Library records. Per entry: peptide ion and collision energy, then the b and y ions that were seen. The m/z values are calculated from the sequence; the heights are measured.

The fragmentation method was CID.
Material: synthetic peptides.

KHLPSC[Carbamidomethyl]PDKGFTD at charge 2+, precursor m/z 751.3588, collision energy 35
235.092	1	y2
266.161	4	b2
362.184	6	b6(2+)
379.245	24	b3
382.161	1	y3
390.182	1	y7(2+)
439.182	1	y4
468.224	1	b8(2+)
470.197	1	y8(2+)
476.298	1	b4
532.271	2	b9(2+)
560.782	3	b10(2+)
562.240	2	y10(2+)
563.330	1	b5
567.277	28	y5
618.782	3	y11(2+)
634.316	35	b11(2+)
682.304	1	y6
684.840	43	b12(2+)
687.311	74	y12(2+)
723.361	14	b6
779.357	12	y7
820.413	1	b7
935.440	29	b8
939.388	4	y8
1026.420	4	y9
1063.535	10	b9
1120.557	1	b10
1123.472	100	y10
1236.557	27	y11
1267.625	2	b11
1373.615	2	y12

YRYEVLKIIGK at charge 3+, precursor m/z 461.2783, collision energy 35
147.113	10	y1
159.113	1	y3(2+)
204.134	30	y2
242.121	9	b3(2+)
279.702	16	y5(2+)
306.642	13	b4(2+)
317.218	33	y3
320.172	10	b2
336.244	15	y6(2+)
356.177	9	b5(2+)
385.779	60	y7(2+)
430.302	100	y4
450.300	10	y8(2+)
476.766	2	b7(2+)
483.235	8	b3
531.832	7	y9(2+)
533.308	83	b8(2+)
558.397	77	y5
589.850	37	b9(2+)
609.882	15	y10(2+)
612.278	88	b4
618.361	29	b10(2+)
671.481	35	y6
711.346	92	b5
770.550	3	y7
824.430	97	b6
952.525	14	b7
1065.609	1	b8

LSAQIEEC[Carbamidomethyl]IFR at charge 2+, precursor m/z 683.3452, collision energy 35
201.123	2	b2
272.160	1	b3
322.187	22	y2
400.219	21	b4
427.197	1	y6(2+)
435.271	8	y3
483.739	1	y7(2+)
513.303	21	b5
547.769	9	y8(2+)
583.287	30	y9(2+)
595.302	25	y4
626.803	9	y10(2+)
642.346	13	b6
724.345	35	y5
771.388	8	b7
853.387	100	y6
931.419	5	b8
966.471	62	y7
1044.503	11	b9
1094.530	13	y8
1165.567	8	y9
1191.571	9	b10
1252.599	2	y10